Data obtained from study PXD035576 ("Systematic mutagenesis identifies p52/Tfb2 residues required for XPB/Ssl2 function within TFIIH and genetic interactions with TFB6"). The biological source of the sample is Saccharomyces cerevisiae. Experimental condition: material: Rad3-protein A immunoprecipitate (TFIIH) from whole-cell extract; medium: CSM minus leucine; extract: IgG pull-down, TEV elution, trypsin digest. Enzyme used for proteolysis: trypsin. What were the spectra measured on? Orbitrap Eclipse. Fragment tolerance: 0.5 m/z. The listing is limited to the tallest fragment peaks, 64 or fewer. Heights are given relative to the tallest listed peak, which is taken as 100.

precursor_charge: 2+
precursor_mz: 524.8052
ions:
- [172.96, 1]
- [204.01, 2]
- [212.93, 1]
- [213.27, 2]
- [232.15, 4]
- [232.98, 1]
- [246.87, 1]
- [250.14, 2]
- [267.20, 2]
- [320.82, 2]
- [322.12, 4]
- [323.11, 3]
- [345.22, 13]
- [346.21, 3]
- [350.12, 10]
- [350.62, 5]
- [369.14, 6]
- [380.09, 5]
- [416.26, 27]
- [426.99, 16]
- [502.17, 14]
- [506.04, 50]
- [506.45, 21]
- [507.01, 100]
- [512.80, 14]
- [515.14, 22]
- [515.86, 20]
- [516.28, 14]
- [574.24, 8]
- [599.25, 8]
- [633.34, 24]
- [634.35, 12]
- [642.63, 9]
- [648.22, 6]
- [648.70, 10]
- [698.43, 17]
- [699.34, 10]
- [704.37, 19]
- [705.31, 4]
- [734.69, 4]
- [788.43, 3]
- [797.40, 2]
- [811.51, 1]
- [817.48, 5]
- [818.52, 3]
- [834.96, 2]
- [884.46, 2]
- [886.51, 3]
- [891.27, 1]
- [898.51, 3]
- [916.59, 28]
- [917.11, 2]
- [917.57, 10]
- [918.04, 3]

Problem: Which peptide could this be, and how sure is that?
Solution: FLTSLAALVN
Certainty: 0.98
Next best: none

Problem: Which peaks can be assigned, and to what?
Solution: 232.15 is y2; 345.22 is y3; 416.26 is y4; 515.86 is parent-H2O²⁺; 633.34 is b6; 634.35 is b6 13C; 704.37 is b7; 705.31 is b7 13C; 788.43 is y8; 817.48 is b8; 818.52 is b8 13C; 884.46 is y9-NH3; 898.51 is b9-H2O; 916.59 is b9

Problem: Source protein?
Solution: Pentafunctional AROM polypeptide (ARO1, P08566), residues 505 to 514.

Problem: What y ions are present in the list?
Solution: y2, y3, y4 and y8.

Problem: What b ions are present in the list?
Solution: b6, b7, b8 and b9.